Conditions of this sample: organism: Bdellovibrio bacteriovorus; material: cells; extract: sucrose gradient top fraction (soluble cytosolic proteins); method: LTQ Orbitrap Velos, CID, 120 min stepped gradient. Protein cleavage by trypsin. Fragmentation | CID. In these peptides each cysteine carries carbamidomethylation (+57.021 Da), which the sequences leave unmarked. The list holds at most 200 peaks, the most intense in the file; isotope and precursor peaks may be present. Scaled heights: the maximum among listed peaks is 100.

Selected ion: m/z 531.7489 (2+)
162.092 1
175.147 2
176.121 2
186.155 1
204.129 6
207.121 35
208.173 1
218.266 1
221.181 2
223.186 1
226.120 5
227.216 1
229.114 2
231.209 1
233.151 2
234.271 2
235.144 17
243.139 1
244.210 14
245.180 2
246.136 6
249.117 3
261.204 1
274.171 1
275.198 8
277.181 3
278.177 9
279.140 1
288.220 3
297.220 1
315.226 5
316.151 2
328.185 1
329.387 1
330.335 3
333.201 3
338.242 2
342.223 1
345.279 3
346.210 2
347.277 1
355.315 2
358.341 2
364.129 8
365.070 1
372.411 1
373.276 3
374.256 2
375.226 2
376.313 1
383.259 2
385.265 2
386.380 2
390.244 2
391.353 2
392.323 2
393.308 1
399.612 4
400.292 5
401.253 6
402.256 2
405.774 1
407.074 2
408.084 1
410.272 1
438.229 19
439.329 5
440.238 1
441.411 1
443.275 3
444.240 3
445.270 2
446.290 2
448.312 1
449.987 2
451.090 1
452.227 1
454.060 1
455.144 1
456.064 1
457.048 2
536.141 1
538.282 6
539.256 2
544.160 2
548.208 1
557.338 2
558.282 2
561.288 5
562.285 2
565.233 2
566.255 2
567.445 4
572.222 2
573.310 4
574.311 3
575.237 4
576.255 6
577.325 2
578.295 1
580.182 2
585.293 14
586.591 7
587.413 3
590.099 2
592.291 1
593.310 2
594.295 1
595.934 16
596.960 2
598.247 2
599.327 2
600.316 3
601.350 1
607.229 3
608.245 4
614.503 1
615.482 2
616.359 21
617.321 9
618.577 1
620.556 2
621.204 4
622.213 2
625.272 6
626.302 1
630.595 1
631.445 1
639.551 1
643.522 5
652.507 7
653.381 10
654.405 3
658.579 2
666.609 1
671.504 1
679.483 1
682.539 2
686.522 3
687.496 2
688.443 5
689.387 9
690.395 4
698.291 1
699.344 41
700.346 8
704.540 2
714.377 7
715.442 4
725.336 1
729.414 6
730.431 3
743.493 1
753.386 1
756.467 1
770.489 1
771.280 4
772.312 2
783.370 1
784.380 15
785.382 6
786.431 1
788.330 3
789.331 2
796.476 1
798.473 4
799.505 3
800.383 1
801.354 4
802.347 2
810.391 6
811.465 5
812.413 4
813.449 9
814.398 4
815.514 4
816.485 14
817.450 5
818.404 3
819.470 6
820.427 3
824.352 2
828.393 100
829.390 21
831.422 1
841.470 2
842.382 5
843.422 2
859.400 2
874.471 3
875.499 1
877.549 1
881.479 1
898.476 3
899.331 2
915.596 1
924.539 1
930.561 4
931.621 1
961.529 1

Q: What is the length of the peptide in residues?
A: It contains 9 residues.

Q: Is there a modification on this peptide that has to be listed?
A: Negative.

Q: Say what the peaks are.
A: 204.129 is y2; 438.229 is y4; 585.293 is y5; 699.344 is y6; 828.393 is y7; 625.272 is b5; 788.330 is b6; 810.391 is y7-H2O; 607.229 is b5-H2O; 608.245 is b5-NH3; 771.280 is b6-NH3; 899.331 is b8-NH3; 207.121 is a2; 700.346 is y6 iso1; 789.331 is b6 iso1; 829.390 is y7 iso1

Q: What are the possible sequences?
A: SFENFYAGK
Conf.: 99%
Other contenders: nothing close